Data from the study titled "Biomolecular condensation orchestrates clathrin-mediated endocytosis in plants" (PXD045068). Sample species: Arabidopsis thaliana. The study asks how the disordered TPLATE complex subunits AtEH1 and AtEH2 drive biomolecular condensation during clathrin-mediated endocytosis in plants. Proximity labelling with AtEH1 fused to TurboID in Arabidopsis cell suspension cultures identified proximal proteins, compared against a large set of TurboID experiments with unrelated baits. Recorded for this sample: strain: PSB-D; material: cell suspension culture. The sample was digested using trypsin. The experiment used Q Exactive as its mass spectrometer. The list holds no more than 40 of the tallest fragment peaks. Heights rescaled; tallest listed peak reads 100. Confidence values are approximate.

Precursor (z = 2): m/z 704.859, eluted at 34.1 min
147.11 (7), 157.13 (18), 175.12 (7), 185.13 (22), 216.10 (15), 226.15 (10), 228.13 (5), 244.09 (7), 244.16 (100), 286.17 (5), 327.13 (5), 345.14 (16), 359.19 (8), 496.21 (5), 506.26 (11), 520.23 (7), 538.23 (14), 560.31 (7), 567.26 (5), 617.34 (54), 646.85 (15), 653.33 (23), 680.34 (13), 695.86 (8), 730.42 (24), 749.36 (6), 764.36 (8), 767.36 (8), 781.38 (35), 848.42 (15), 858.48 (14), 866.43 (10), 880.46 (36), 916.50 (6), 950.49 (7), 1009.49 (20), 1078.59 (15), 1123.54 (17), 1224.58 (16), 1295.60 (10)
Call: LATNEVQFFDPK (very high)
Modified residues: none
Calculated monoisotopic mass: 1407.7034 Da
Share of listed intensity explained: 64%
Bonds covered: 10 of 11
Measured neutral mass: 1407.703 Da
Annotation: y1 147.11, y2 244.16, y3 359.19, y4 506.26, y5 653.33, y6 781.38, y7 880.46, y8 1009.49, y9 1123.54, y10 1224.58, b2 185.13, b3 286.17, y2-H2O 226.15, y6-NH3 764.36, a2 157.13, prec-H2O++ 695.86, int. TN 216.10, int. VQ 228.13, int. NE 244.09, int. TNE-H2O 327.13, int. TNE 345.14, int. QFFD 538.23